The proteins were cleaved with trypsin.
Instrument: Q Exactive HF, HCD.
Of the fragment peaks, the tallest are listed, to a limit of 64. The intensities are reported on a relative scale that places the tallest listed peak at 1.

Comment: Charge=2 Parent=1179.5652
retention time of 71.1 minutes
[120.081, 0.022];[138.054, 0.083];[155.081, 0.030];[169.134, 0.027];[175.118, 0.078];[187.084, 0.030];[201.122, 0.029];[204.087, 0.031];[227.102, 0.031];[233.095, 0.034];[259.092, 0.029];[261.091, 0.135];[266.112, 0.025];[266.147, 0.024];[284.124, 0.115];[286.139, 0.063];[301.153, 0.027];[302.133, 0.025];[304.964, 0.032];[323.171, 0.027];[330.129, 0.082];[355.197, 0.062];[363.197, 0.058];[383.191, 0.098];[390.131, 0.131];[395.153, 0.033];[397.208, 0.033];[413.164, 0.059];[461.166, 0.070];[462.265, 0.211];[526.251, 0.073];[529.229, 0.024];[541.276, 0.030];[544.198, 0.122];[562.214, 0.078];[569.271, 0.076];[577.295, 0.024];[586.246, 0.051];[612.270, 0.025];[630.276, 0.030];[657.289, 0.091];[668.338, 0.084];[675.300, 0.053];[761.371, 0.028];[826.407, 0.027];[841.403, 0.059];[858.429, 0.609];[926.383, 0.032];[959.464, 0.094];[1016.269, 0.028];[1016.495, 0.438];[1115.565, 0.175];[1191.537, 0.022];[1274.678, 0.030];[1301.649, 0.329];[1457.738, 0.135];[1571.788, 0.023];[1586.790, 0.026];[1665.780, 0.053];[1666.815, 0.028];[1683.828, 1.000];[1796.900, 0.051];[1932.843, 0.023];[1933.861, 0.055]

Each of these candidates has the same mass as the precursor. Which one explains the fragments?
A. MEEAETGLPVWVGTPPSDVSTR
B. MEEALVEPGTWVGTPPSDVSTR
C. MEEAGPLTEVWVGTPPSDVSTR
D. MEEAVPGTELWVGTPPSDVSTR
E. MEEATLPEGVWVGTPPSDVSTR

Option E.

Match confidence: 99%
Ion assignments: 175.118 y1+, 227.102 internal PE, 233.095 a2+, 259.092 internal EE, 261.091 b2+, 266.112 internal PEG-H2O, 284.124 internal PEG, 286.139 internal EGV, 302.133 internal EAT, 330.129 internal EEA, 355.197 internal VGTP, 363.197 y3+, 383.191 internal PEGV, 390.131 b3+, 397.208 internal LPEG, 461.166 b4+, 462.265 y4+, 544.198 b5-H2O+, 562.214 b5+, 569.271 internal PEGVW, 577.295 y5+, 657.289 b6-H2O+, 668.338 internal PEGVWV, 675.300 b6+, 761.371 y7+, 841.403 y8-NH3+, 858.429 y8+, 959.464 y9+, 1016.495 y10+, 1115.565 y11+, 1301.649 y12+, 1457.738 y14+, 1586.790 y15+, 1666.815 y16-NH3+, 1683.828 y16+, 1796.900 y17+